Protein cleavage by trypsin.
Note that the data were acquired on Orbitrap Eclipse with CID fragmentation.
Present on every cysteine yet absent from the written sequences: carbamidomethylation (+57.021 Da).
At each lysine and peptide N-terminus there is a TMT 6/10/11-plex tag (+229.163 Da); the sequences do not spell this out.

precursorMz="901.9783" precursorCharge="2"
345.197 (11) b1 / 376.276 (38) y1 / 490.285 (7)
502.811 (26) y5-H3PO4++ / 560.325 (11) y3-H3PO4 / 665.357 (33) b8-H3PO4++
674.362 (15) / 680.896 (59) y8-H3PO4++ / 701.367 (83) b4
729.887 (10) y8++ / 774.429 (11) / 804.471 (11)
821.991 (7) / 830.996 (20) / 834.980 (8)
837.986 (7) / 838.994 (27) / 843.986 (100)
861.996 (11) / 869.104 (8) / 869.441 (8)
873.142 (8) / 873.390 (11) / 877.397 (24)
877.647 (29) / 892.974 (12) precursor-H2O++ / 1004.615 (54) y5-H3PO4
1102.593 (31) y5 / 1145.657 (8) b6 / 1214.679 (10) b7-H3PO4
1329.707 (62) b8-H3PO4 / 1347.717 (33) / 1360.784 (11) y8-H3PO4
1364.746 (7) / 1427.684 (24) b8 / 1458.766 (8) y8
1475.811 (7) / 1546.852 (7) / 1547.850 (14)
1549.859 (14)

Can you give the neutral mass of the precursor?
Subtract 1.00728 from the m/z and multiply the result by 2: 1801.942 Da.

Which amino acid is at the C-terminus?
Residue: lysine (K).

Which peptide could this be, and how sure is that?
- DLQDSKS(+79.97)DK (0.98)

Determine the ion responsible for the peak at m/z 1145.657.
m/z 1145.657 represents b6, namely the first 6 residues (DLQDSK), charge 1+.